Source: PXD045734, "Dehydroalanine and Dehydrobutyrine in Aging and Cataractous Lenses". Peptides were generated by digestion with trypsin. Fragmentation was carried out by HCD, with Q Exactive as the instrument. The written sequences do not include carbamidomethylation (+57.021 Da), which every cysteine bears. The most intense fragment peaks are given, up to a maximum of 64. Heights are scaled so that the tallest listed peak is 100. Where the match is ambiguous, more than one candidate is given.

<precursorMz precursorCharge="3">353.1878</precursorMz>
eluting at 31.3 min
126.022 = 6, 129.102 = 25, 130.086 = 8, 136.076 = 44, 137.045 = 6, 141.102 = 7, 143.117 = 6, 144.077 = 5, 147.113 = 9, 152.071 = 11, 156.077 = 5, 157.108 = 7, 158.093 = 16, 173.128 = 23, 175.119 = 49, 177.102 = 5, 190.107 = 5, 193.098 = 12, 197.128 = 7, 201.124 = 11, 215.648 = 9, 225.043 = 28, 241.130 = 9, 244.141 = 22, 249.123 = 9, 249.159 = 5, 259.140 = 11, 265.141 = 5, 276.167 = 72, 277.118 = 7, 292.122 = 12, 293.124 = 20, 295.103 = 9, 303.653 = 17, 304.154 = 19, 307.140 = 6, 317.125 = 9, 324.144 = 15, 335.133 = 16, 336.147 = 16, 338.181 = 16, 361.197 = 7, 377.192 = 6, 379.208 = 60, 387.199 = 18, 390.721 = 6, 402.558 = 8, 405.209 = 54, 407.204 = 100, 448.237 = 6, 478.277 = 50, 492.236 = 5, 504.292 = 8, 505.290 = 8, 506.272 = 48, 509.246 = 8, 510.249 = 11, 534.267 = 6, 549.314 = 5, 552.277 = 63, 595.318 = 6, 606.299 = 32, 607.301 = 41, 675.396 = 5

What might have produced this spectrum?
1) RSYVFQ(deam)TR - 0.99

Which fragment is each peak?
b3 (407.204), y2 (276.167), y4 (552.277), a3 (379.208), y3 (405.209), a4 (478.277), y1 (175.119), b4 (506.272), immonium Y (136.076), b2 (244.141), y3-H2O (387.199), y1-NH3 (158.093), y2-NH3 (259.140), internal-FQ(deam)-CO (249.123), y1-H2O (157.108), internal-FQ(deam) (277.118), y4-H2O (534.267)

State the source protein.
Filensin (BFSP1, Q12934), residues 4 to 11.